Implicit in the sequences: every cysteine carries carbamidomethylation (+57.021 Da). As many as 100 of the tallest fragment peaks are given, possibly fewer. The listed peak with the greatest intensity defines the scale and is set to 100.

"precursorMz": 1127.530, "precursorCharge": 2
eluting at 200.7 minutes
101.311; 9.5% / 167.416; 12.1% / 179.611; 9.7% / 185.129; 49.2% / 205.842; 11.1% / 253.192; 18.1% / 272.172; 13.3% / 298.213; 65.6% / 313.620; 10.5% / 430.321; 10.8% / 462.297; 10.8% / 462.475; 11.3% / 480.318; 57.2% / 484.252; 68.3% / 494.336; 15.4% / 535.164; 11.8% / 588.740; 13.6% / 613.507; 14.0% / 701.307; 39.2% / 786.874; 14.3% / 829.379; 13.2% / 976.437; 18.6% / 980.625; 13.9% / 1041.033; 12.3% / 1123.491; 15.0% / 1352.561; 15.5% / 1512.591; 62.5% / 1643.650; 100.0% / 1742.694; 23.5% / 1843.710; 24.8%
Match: LALITVMCNDFFQGCPDRP (firm, 99%)
PTMs: only the fixed ones
Calculated monoisotopic mass: 2253.0381 Da
Bonds covered: 11 of 18
Species: Homo sapiens
Interpreted peaks:
185.129: b2
272.172: y2
298.213: b3
484.252: y4
494.336: b5-H2O
701.307: y6
976.437: y8
1123.491: y9
1352.561: y11
1512.591: y12
1643.650: y13
1742.694: y14

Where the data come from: Sample species: Homo sapiens. Sample details: strain: HMEC; material: cell line. Fragmentation was carried out by HCD.